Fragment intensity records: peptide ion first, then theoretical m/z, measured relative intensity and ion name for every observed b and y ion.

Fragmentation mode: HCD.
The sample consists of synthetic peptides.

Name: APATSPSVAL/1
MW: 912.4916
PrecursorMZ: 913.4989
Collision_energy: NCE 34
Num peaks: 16
132.102 10 y1
169.097 430 b2
203.139 110 y2
240.134 270 b3
302.207 100 y3
341.182 230 b4
389.239 40 y4
428.214 400 b5
486.292 999 y5
525.267 130 b6
573.324 120 y6
612.299 140 b7
674.372 10 y7
711.367 190 b8
782.404 70 b9
842.462 50 y9

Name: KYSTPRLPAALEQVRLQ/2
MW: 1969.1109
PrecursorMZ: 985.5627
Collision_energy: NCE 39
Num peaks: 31
147.076 538 y1
260.160 230 y2
292.166 179 b2
379.198 77 b3
416.262 154 y3
480.245 77 b4
515.330 154 y4
543.309 128 b10(2+)
599.851 77 b11(2+)
643.389 307 y5
664.372 154 b12(2+)
728.401 128 b13(2+)
733.399 230 b6
745.944 282 y13(2+)
772.431 77 y6
796.468 51 y14(2+)
839.984 77 y15(2+)
846.483 51 b7
855.986 359 b15(2+)
885.515 77 y7
912.528 51 b16(2+)
921.515 435 y16(2+)
956.552 128 y8
1014.573 51 b9
1027.589 102 y9
1085.610 102 b10
1124.642 999 y10
1198.694 77 b11
1237.726 230 y11
1327.737 179 b12
1455.795 51 b13

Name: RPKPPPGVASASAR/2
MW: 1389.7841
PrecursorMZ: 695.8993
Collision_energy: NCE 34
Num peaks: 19
175.119 555 y1
254.161 222 b2
382.256 333 b3
450.774 111 b9(2+)
456.749 222 y10(2+)
494.290 111 b10(2+)
505.275 666 y11(2+)
529.809 55 b11(2+)
608.844 55 b13(2+)
815.437 111 y9
829.504 111 b8
900.541 111 b9
912.490 222 y10
987.573 55 b10
1009.543 999 y11
1058.611 55 b11
1137.637 166 y12
1216.680 222 b13
1234.690 943 y13